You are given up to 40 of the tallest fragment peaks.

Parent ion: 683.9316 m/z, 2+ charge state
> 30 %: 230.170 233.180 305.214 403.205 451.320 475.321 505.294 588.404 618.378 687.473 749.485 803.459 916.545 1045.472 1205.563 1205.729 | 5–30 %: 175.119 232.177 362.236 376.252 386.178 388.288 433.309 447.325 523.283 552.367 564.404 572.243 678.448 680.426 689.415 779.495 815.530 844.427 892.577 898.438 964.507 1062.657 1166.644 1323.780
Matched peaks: 451.320 = y1, 564.404 = y2, 678.448 = y3, 749.485 = y4, 376.252 = b1, 505.294 = b2, 618.378 = b3, 689.415 = b4, 803.459 = b5, 916.545 = b6, 433.309 = y1-18, 305.214 = intact tag
Rank 1: [TMTpro]-AEIANIK[TMTpro] (99%)
PTMs: a TMTpro tag on the N-terminus and a TMTpro tag on K7
Chemical formula: C49[13C]14H109N11[15N]4O17
Theoretical neutral mass: 1365.8477 Da
Matched intensity: 38%
Bond coverage: 6 of 6
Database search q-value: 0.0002
Organism: Mus musculus
Order not shown by the fragments: none

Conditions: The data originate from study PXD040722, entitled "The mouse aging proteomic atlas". Source organism: Mus musculus. Sample details: strain: C57BL/6J; genotype: wild type; mixed in run: ages 6, 15, 24 and 30 months. Cleavage enzyme: trypsin. The mass spectrometer was Orbitrap Fusion Lumos.